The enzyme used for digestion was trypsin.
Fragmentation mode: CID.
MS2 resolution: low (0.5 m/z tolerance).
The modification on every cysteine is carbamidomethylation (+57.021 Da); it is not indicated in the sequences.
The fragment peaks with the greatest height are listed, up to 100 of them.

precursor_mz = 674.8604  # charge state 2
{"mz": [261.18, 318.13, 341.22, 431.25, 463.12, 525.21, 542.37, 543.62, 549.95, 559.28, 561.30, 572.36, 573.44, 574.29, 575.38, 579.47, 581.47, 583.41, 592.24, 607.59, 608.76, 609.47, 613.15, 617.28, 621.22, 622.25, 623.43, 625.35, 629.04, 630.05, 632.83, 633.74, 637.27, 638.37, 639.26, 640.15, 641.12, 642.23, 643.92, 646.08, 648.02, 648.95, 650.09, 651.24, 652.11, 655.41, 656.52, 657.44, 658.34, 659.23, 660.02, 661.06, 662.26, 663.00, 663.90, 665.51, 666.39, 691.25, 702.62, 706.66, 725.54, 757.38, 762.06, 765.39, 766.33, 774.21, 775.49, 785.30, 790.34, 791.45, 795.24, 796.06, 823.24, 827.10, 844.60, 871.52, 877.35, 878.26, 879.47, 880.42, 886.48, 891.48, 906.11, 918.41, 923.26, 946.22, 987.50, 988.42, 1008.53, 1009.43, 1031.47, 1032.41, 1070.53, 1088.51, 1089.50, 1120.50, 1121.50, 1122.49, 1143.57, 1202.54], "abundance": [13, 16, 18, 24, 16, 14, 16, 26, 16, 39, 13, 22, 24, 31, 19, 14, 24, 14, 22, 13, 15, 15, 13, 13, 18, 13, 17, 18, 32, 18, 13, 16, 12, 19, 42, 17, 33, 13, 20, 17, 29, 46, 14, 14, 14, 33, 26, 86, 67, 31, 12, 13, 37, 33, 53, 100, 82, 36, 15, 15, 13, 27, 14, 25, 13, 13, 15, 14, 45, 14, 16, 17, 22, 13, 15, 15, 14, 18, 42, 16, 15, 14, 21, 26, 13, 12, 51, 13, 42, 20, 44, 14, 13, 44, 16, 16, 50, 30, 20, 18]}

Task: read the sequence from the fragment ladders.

The 2+ precursor ion, m/z 674.8604, has neutral mass 1347.706 Da.

y ladder as read from the C-terminus, with water plus a proton (19.018) as the base:
y2 261.18: +242.16 = a mass that would fit E + L/I, or K/Q + N
y3 318.13: +56.95 = G
y4 431.25: +113.12 = L/I
y5 559.28: +128.03 = K/Q
y6 658.34: +99.06 = V
y7 757.38: +99.04 = V
y8 886.48: +129.10 = E
y9 987.50: +101.02 = T
What remains between the final y ion and the whole peptide (MH+)? 361.21 = a stretch of undetermined residues

From the N-terminus, the b series, with one proton (1.007) as its origin:
b 463.12: +462.11 = a stretch of undetermined residues
b 592.24: +129.12 = E
b 691.25: +99.01 = V
b 790.34: +99.09 = V
b 918.41: +128.07 = K/Q
b 1031.47: +113.06 = L/I
b 1088.51: +57.04 = G
b 1202.54: +114.03 = N
From the final b ion to the full peptide (MH+, water subtracted): 128.16 = K/Q

Sequence with mass gaps: <gap 361.21>TEVV(K/Q)LGN(K/Q). L is written for L/I.

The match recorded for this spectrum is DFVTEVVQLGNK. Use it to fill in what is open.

DFV weighs 361.164, for the gap of 361.21.
Calculated mass 1347.703 Da; observed 1347.706 Da.

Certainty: high
Labelled peaks: 261.18 = y2 | 318.13 = y3 | 431.25 = y4 | 463.12 = b4 | 559.28 = y5 | 574.29 = b5-H2O | 592.24 = b5 | 617.28 = y11++ | 658.34 = y6 | 659.23 = y6 isotope | 665.51 = p-H2O++ | 691.25 = b6 | 757.38 = y7 | 790.34 = b7 | 791.45 = b7 isotope | 886.48 = y8 | 918.41 = b8 | 987.50 = y9 | 988.42 = y9 isotope | 1031.47 = b9 | 1032.41 = b9 isotope | 1070.53 = b10-H2O | 1088.51 = b10 | 1089.50 = b10 isotope | 1202.54 = b11